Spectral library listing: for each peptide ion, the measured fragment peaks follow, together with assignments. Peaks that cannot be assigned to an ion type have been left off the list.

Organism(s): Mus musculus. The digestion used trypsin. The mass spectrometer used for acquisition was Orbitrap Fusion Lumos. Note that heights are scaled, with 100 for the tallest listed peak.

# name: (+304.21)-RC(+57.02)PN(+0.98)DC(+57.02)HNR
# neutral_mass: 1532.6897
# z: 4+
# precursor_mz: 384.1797
(110.071,100.0%) immonium H
(112.086,14.7%) immonium R-NH3
(157.108,4.1%) y1-H2O
(158.092,12.8%) y1-NH3
(175.118,61.9%) y1
(213.086,7.9%) int PN(+0.98)
(213.613,20.4%) y3²⁺
(231.161,11.5%) b1²⁺
(252.108,7.3%) int HN
(272.134,33.2%) y2-NH3
(289.161,63.4%) y2
(293.628,7.2%) y4²⁺
(298.096,8.3%) int C(+57.02)H
(305.213,19.1%) intact tag
(328.113,6.1%) int PN(+0.98)D
(408.655,4.0%) y6²⁺
(409.193,7.8%) y3-NH3
(426.220,35.2%) y3
(461.315,4.2%) b1
(569.223,18.9%) y4-NH3
(586.250,17.6%) y4
(604.317,8.8%) b2-NH3
(621.344,12.5%) b2
(701.276,27.0%) y5
(816.304,11.8%) y6
(833.424,20.0%) b4
(948.451,26.6%) b5
//
Conf.: 0.99

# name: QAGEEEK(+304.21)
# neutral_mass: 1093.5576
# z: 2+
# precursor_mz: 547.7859
(159.076,16.5%) int GE-CO
(172.108,40.3%) a2
(182.092,32.8%) b2-H2O
(183.076,38.6%) b2-NH3
(187.071,75.2%) int GE
(200.102,20.2%) b2
(231.097,5.3%) int EE-CO
(239.113,14.6%) b3-H2O
(240.097,14.2%) b3-NH3
(241.081,26.3%) int EE-H2O
(258.108,7.8%) int AGE
(259.092,12.5%) int EE
(298.103,12.2%) int GEE-H2O
(305.214,23.0%) intact tag
(316.113,8.8%) int GEE
(368.155,17.1%) b4-H2O
(369.140,8.0%) b4-NH3
(451.319,100.0%) y1
(497.198,11.1%) b5-H2O
(538.780,7.9%) parent-H2O²⁺
(562.350,26.1%) y2-H2O
(580.361,54.9%) y2
(626.240,8.3%) b6-H2O
(644.250,5.1%) b6
(691.392,14.9%) y3-H2O
(709.403,27.7%) y3
(838.445,4.8%) y4
(895.465,17.7%) y5
(966.503,4.4%) y6
//
Conf.: 0.99